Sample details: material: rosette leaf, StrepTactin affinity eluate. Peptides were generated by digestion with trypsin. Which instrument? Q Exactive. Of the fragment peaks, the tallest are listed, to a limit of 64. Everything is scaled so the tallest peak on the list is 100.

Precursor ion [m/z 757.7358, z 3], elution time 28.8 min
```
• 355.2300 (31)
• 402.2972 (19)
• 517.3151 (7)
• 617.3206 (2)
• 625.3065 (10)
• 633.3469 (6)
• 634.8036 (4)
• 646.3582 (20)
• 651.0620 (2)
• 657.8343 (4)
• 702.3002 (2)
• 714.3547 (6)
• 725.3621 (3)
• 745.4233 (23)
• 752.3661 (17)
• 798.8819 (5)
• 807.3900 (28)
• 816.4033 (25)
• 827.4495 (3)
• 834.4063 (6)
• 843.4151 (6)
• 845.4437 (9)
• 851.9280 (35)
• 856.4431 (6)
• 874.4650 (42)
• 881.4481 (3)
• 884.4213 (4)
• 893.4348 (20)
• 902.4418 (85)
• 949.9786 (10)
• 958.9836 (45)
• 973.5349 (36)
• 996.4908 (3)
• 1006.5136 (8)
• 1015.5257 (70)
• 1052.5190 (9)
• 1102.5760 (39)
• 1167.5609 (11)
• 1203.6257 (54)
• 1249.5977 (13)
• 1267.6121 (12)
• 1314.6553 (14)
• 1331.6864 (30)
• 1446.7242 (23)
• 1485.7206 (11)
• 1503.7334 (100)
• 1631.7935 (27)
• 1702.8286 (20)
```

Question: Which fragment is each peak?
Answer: 517.3151 = y4 | 646.3582 = y5 | 745.4233 = y6 | 874.4650 = y7 | 973.5349 = y8 | 1102.5760 = y9 | 1203.6257 = y10 | 1331.6864 = y11 | 1446.7242 = y12 | 1503.7334 = y13 | 752.3661 = y13++ | 1631.7935 = y14 | 816.4033 = y14++ | 1702.8286 = y15 | 902.4418 = y16++ | 958.9836 = y17++ | 1015.5257 = y18++ | 1314.6553 = y11-NH3 | 657.8343 = y11-NH3++ | 1485.7206 = y13-H2O | 807.3900 = y14-H2O++ | 893.4348 = y16-H2O++ | 949.9786 = y17-H2O++ | 1006.5136 = y18-H2O++

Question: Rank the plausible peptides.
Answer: IQLITAQGDQTEVEVEDVRK (confidence 0.99)

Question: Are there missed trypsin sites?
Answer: Missed sites: 1, after R19.

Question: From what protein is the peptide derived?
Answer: Uncharacterized protein At3g49140 (At3g49140, Q0WMN5), residues 379 to 398 (not unique: other genes encoding it, 3).

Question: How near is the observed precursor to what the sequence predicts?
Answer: The deviation from the calculated m/z of 757.7324 is +4.5 ppm.